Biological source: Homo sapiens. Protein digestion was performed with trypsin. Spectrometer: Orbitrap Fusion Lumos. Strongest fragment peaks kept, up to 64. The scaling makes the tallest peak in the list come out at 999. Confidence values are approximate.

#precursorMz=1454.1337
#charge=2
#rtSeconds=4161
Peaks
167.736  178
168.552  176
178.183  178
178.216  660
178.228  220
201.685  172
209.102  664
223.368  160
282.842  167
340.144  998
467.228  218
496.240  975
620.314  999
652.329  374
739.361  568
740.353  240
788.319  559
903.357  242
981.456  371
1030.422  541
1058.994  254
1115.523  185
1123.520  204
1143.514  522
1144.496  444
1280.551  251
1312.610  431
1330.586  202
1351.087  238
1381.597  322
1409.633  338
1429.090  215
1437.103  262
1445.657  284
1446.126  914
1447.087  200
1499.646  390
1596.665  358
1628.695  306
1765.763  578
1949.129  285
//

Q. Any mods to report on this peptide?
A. No modifications to list.

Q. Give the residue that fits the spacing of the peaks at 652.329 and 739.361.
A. The distance between the peaks is 87.032, which fits the residue mass of serine (S), 87.032.

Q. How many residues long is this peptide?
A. 25 residues long.

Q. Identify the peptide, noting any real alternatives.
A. AHMWFDNQIHEADTTENQSGVSFDK, 99%

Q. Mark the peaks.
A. 496.240 (y4), 652.329 (y6 +GV), 739.361 (y7 +S), 981.456 (y9 +NQ), 1312.610 (y12 +TTE), 209.102 (b2 +AH), 340.144 (b3 +M), 788.319 (b6 +WFD), 1030.422 (b8 +NQ), 1143.514 (b9 +I), 1280.551 (b10 +H), 1409.633 (b11 +E)

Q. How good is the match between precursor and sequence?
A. m/z (calc) = 1454.1356; error = -1.3 ppm.

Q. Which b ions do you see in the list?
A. b2, b3, b6, b8, b9, b10 and b11.